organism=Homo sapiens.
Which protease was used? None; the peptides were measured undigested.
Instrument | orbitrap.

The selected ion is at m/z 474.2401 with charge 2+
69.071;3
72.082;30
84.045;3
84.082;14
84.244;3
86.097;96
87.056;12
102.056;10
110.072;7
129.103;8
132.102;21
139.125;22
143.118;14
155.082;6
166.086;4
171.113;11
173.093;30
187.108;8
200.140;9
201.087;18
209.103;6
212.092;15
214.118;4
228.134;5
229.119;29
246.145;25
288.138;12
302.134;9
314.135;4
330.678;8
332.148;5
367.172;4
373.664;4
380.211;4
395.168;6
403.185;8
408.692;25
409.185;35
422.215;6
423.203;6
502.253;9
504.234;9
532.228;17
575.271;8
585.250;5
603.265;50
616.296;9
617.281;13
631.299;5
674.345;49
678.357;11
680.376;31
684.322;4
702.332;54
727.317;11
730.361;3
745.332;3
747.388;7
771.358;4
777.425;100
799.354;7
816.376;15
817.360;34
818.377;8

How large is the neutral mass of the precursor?
946.466 Da, found by subtracting 1.00728 from the m/z and multiplying the difference by 2.

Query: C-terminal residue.
Leucine or isoleucine [L/I].

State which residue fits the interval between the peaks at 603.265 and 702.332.
Gap: 99.067 | Match: valine (V) | Residue mass: 99.068

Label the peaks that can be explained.
86.097: Imm-L/I | 702.332: b7 | 603.265: b6 | 72.082: Imm-V | 173.093: a2 | 229.119: y2-NH3 | 246.145: y2 | 408.692: b8^2 | 132.102: y1 | 201.087: b2 | 532.228: b5 | 816.376: b8 | 143.118: int(AV-CO) | 87.056: Imm-N | 171.113: int(AV) | 102.056: Imm-E | 504.234: a5 | 302.134: b6^2 | 575.271: a6 | 403.185: int(GHHA) | 110.072: Imm-H | 747.388: y7 | 799.354: b8-NH3 | 395.168: b4 | 209.103: int(HA) | 422.215: int(HAVN) | 585.250: b6-H2O | 332.148: int(GHH) | 228.134: y2-H2O | 684.322: b7-H2O | 214.118: int(VN) | 367.172: a4 | 84.045: Imm-E-H2O | 730.361: y7-NH3

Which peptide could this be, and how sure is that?
AEGHHAVNI
Certainty: 99%
Competing matches: n/a

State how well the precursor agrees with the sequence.
m/z calculated: 474.2383. Resulting error: +3.8 ppm.